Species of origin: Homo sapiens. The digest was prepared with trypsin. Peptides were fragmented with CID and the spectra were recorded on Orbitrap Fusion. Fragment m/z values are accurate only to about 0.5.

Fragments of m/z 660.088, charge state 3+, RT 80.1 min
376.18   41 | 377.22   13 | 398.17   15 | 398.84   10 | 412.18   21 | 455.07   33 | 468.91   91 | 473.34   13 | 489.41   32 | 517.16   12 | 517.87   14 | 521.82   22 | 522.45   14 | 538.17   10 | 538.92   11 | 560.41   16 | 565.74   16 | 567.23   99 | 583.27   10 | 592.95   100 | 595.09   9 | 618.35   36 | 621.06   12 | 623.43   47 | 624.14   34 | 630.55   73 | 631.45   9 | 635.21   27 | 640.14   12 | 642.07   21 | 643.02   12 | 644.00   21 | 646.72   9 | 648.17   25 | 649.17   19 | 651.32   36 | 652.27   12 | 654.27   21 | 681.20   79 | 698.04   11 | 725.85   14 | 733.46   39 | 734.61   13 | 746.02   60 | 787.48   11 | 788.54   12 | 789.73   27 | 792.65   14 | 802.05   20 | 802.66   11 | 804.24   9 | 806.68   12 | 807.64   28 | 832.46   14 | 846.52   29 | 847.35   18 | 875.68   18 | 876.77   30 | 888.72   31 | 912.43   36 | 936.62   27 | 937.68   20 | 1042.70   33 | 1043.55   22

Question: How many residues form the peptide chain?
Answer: Residues: 13.

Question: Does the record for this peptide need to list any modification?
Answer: Yes, as follows: a TMT 6/10/11-plex tag on the N-terminus and a TMT 6/10/11-plex tag on K13.

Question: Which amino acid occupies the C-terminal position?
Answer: K = lysine.

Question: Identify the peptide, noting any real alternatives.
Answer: [TMT6plex]-LRPNIIPVLDEIK[TMT6plex] (99%)

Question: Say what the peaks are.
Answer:
mz,ion
376.18,y1
489.41,y2
618.35,y3
733.46,y4
846.52,y5
473.34,y6^2
1042.70,y7
521.82,y7^2
635.21,y9^2
936.62,b6
468.91,b6^2
567.23,b8^2
623.43,b9^2
681.20,b10^2
802.05,b12^2
654.27,p-18^3
377.22,y1 13C
734.61,y4 13C
847.35,y5 13C
937.68,b6 13C
1043.55,y7 13C

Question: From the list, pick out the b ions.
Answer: b6, b8, b9, b10 and b12.

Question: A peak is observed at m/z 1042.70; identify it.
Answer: The ion observed at m/z 1042.70 is y7. It represents the last 7 residues (PVLDEIK), charge 1+.